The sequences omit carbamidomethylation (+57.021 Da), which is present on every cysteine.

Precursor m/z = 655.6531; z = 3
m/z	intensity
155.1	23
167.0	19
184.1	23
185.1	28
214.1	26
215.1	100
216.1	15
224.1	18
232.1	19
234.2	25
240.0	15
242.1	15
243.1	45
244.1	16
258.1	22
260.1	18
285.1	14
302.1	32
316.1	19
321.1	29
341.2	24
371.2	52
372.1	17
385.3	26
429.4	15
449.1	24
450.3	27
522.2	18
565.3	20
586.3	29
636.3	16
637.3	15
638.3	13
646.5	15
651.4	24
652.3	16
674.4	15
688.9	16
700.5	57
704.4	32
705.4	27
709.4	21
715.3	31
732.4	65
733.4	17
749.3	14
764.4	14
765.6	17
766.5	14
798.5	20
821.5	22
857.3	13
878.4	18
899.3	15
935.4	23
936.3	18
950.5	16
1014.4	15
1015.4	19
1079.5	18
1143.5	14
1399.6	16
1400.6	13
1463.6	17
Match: LEQMPSK(+8)EDAIEHFM(ox)K(+8)
Confidence in the match: 99%
Not ruled out: none in contention
Calculated mass: 1963.9354 Da
Intensity explained: 35%
Bonds covered: 11 of 15
From protein: Poly [ADP-ribose] polymerase 1 (PARP1, P09874)
Species: Homo sapiens
Precursor neutral mass: 1963.937 Da
Fragment assignments:
m/z 215.1: a(2)
m/z 732.4: y(12)++
m/z 371.2: b(3)
m/z 243.1: b(2)
m/z 302.1: y(2)
m/z 715.3: y(5)
m/z 586.3: y(4)
m/z 450.3: y(7)++ or y(11)-H2O+++
m/z 449.1: y(3)
m/z 155.1: y(1)
m/z 1463.6: y(12)
m/z 372.1: b(3) isotope
m/z 899.3: y(7)
m/z 1014.4: y(8)
m/z 1143.5: y(9)
m/z 285.1: y(2)-NH3

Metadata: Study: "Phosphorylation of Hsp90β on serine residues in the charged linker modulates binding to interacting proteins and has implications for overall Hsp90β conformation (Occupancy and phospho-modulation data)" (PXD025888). Sample source (organism): Homo sapiens. For these measurements the instrument was Orbitrap Fusion. Low-resolution MS/MS; allow 0.5 m/z on fragment masses.